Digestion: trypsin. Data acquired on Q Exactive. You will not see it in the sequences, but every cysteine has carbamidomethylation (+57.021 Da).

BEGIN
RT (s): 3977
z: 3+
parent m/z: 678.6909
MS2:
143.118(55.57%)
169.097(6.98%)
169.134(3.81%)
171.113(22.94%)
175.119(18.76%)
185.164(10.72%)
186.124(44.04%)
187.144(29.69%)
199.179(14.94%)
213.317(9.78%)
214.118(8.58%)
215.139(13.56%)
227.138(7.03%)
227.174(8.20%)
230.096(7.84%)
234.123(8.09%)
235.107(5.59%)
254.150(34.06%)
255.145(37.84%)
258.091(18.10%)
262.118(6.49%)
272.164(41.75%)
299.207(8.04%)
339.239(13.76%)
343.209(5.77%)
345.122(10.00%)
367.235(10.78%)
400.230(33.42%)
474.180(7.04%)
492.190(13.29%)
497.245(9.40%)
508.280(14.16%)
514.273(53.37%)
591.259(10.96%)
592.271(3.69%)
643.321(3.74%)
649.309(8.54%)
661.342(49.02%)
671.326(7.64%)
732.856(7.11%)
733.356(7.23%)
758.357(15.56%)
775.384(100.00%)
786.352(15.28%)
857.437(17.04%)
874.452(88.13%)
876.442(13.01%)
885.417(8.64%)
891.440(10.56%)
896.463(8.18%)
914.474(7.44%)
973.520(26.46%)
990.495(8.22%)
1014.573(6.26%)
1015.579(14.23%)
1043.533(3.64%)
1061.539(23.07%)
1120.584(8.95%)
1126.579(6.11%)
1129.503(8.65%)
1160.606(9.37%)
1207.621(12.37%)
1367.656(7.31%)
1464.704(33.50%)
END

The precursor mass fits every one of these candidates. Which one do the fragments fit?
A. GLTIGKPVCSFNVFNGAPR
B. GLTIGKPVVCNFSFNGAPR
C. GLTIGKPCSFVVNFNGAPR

C.

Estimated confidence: 0.99
Explained peaks: y7 775.384; y8 874.452; a2 143.118; y5 514.273; y6 661.342; GK internal 186.124; y2-NH3 255.145; b3-H2O 254.150; y13 1464.704; y4 400.230; LT-CO internal 187.144; y9 973.520; b10 1061.539; b2 171.113; y1 175.119; PC internal 258.091; y7-NH3 758.357; LT internal 215.139; PCSF internal 492.190; y11 1207.621; PCSFV internal 591.259; b4-H2O 367.235; PCS internal 345.122; y5-NH3 497.245; b11 1160.606; y10 1120.584; VN internal 214.118; b9-H2O 896.463; NF-CO internal 234.123; IGK internal 299.207; PC-CO internal 230.096; b9 914.474; y12 1367.656; y13^2 13C 733.356; y13^2 732.856; AP internal 169.097; NF internal 262.118; y3 343.209; SF internal 235.107; b10-H2O 1043.533